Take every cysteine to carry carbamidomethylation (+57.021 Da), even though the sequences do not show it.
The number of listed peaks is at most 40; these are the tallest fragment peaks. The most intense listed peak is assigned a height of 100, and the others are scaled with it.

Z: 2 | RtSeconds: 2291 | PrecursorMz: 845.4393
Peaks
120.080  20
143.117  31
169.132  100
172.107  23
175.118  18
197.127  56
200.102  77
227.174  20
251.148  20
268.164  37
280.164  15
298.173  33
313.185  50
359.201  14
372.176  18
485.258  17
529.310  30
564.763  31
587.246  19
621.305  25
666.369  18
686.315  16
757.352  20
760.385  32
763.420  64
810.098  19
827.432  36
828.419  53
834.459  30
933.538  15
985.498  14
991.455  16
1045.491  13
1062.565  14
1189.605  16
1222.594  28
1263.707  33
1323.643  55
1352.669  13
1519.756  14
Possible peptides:
#1 GLPVTCEVAPHHLFL	99%
Chemical formula: C78H120N20O20S | Calculated mass: 1688.8708 Da | Backbone bonds with an ion: 10 of 14 | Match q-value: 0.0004 | Cleavage: one end was not made by the enzyme
What each peak is: 120.080 [F immonium]; 143.117 [a2]; 268.164 [b3]; 280.164 [internal-PVT-18]; 298.173 [internal-PVT]; 372.176 [internal-PHH]; 485.258 [internal-PHHL]; 529.310 [y4]; 587.246 [internal-PVTCE]; 666.369 [y5]; 686.315 [internal-PVTCEV]; 757.352 [b7]; 760.385 [y13(2+)]; 763.420 [y6]; 834.459 [y7]; 1062.565 [y9]; 1222.594 [y10]; 1323.643 [y11]; 1519.756 [y13]

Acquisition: The origin of the sample is Homo sapiens. Sample conditions: strain: HepG2; material: cell lysate; genotype: stable expression of FLAG-tagged CAD; treatment: pull-down with bait FLAG-CAD; extract: anti-FLAG M2 affinity purification, on-bead tryptic digest. The protein sample was treated with trypsin for digestion. MS instrument: Q Exactive | fragmentation: HCD.